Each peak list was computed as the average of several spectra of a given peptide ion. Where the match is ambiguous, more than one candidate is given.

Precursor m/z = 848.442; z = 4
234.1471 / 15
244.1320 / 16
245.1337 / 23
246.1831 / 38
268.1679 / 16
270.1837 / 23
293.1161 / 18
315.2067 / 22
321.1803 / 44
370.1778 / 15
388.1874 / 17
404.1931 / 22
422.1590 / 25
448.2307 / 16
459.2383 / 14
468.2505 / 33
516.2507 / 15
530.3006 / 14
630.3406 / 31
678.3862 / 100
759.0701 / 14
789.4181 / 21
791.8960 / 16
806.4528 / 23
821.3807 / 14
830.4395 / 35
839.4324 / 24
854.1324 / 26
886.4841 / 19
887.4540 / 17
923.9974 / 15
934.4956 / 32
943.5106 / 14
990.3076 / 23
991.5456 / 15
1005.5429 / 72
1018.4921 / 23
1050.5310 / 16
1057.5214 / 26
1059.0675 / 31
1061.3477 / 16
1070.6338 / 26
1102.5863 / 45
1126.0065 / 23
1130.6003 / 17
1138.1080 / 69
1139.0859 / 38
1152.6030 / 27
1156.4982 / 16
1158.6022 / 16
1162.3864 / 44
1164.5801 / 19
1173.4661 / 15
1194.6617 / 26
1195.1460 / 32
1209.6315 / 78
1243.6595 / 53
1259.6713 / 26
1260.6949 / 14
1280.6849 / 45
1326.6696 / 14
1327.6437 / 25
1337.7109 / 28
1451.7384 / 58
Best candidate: ATNTQAMIATIASGNVHIISHPGNPKYEIDVK, good, 90%
Modifications: none; Calculated mass: 3389.7402 Da; Source protein: Probable phosphatase YcdX (ycdX, P75914)
Annotated peaks: y(2) at 246.1831, b(4)-H2O at 370.1778, b(4) at 388.1874, b(5) at 516.2507, y(11)++ at 630.3406, y(21)+++ at 759.0701, y(23)+++ at 830.4395, y(24)+++ at 854.1324, y(16)++ at 923.9974, y(8) at 991.5456, y(19)-NH3++ at 1050.5310, y(19)++ at 1059.0675, y(20)++ at 1102.5863, y(21)++ at 1138.1080, y(22)++ at 1194.6617, y(22)++ isotope at 1195.1460, y(11) at 1259.6713, y(11) isotope at 1260.6949, y(24)++ at 1280.6849

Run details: Source organism: Escherichia coli. Precursors were fragmented using HCD.